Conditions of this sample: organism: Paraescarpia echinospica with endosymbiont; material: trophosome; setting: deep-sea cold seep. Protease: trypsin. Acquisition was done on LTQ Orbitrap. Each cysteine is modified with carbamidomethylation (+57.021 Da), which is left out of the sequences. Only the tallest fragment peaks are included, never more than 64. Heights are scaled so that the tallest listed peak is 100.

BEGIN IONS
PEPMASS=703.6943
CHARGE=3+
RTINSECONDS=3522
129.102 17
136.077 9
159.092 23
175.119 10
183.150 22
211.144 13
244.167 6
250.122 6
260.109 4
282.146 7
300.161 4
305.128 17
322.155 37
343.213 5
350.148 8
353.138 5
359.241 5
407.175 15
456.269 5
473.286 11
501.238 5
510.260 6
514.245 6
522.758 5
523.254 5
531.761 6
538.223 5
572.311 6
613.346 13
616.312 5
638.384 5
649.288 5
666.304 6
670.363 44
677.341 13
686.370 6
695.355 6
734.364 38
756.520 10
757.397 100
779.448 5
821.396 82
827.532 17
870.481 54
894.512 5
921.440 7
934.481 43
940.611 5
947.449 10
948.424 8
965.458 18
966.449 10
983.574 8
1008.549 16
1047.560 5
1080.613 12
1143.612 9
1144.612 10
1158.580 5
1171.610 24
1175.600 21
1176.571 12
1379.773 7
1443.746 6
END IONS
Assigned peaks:
| m/z | ion |
|---|---|
| 175.119 | y1 +R |
| 359.241 | y3 +AL |
| 473.286 | y4 +N |
| 677.341 | y6 +GM[Oxidation] |
| 734.364 | y7 +G |
| 821.396 | y8 +S |
| 934.481 | y9 +I |
| 1047.560 | y10 +I |
| 1144.612 | y11 +P |
| 1443.746 | y14 +PTT |
| 350.148 | b2 +WY |
| 407.175 | b3 +G |
| 666.304 | b5 +MK |
| 965.458 | b8 +PTT |
| 531.761 | b9(2+) +P |
| 1175.600 | b10 +I |
| 613.346 | y6-64 |
| 670.363 | y7-64 |
| 757.397 | y8-64 |
| 870.481 | y9-64 |
| 1080.613 | y11-64 |
| 1379.773 | y14-64 |
| 649.288 | b5-17 |
| 947.449 | b8-18 |
| 948.424 | b8-17 |
| 522.758 | b9-18(2+) |
| 523.254 | b9-17(2+) |
| 1158.580 | b10-17 |
| 322.155 | a2 |
| 183.150 | int(PI-28) |
| 211.144 | int(PI) |
| 136.077 | Y immonium |
| 159.092 | W immonium |
Rank 1: WYGMKPTTPIISGGM[Oxidation]NALR - very high
Calculated monoisotopic mass: 2108.0547 Da
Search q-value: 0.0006
Observed mass: 2108.061 Da